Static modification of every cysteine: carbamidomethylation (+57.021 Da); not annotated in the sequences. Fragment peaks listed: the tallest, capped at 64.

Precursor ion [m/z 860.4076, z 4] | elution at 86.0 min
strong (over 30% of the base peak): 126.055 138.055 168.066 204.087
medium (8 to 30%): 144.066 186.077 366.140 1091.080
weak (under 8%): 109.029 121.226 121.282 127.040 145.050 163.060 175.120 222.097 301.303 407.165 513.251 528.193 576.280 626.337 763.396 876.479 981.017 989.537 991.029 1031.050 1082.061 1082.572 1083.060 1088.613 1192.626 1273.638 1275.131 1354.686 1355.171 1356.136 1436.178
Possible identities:
1. NSFN[Glycan:HexNAc4Hex4]ISNLLVLHLSHNR [0.90]
Chemical formula: C143H232N32O65
Precursor mass error: +5.2 ppm
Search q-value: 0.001
From protein: Prolargin (PRELP, P51888)
Location: 286-302
Precursor neutral mass: 3437.601 Da
Ions assigned:
| m/z | ion |
|---|---|
| 204.087 | oxonium HexNAc |
| 138.055 | oxonium HexNAc fragment |
| 168.066 | oxonium HexNAc-2H2O |
| 1091.080 | Y1++ |
| 186.077 | oxonium HexNAc-H2O |
| 144.066 | oxonium HexNAc fragment |
| 366.140 | oxonium HexHexNAc |
| 989.537 | Y0++ |
| 1192.626 | Y2++ |
| 876.479 | y7 |
| 763.396 | y6 |
| 1273.638 | Y3++ |
| 1354.686 | Y4++ |
| 513.251 | y4 |
| 528.193 | oxonium Hex2HexNAc |
| 626.337 | y5 |
| 1088.613 | y9 |
| 576.280 | b5 |
| 175.120 | y1 |

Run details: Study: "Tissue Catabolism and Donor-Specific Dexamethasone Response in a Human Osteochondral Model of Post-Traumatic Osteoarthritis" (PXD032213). The biological source of the sample is Homo sapiens. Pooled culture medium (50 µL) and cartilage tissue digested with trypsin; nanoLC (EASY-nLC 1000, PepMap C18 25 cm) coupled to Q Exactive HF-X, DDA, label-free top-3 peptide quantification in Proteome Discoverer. Sample details: material: articular cartilage; clinical group: normal (Collins grade 0-1); treatment: no treatment; time: 21 days culture; medium: low-glucose phenol red-free DMEM. Enzymatic digestion was performed using trypsin. Fragment spectra were generated by HCD and measured on Q Exactive HF-X.